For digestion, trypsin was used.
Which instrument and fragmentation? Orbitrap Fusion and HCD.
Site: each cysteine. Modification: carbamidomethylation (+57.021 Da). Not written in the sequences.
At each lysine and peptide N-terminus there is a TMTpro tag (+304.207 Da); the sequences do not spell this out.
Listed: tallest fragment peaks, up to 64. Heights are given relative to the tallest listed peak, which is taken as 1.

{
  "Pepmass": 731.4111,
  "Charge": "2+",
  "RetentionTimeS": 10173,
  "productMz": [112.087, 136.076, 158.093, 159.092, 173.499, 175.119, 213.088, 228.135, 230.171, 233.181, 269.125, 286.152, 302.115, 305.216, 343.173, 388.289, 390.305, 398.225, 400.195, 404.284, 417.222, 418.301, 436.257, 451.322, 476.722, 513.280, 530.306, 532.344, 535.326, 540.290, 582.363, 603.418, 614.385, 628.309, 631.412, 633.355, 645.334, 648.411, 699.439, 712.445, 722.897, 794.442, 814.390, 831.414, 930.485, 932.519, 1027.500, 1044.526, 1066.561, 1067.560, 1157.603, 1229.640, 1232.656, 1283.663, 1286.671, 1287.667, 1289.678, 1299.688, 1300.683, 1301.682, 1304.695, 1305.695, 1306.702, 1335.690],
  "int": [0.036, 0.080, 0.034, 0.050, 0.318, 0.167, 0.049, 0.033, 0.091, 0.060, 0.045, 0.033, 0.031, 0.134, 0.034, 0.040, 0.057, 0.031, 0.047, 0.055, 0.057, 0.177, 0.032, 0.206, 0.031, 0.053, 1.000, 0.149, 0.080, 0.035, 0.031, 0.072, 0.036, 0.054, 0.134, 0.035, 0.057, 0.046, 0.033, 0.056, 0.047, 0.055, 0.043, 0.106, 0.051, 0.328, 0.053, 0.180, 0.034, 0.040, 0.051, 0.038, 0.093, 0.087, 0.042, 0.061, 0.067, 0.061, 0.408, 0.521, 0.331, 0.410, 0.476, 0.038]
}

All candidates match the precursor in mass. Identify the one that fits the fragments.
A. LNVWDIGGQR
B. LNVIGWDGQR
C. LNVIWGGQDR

It's A: LNVWDIGGQR. The b and y ions that match come to 11 for A, 7 for B and 7 for C.

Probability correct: 99%
Peak annotations:
imm(R-NH3): 112.087
y1-NH3: 158.093
imm(W): 159.092
y1: 175.119
internal-IGG: 228.135
y2-NH3: 286.152
internal-WD: 302.115
whole tag: 305.216
y3-NH3: 343.173
a1: 390.305
y4-NH3: 400.195
y4: 417.222
b1: 418.301
y5-NH3: 513.280
y5: 530.306
b2: 532.344
a3: 603.418
b3-NH3: 614.385
y6-NH3: 628.309
b3: 631.412
y6: 645.334
p-NH3++: 722.897
y7-NH3: 814.390
y7: 831.414
y8: 930.485
b5: 932.519
y9-NH3: 1027.500
y9: 1044.526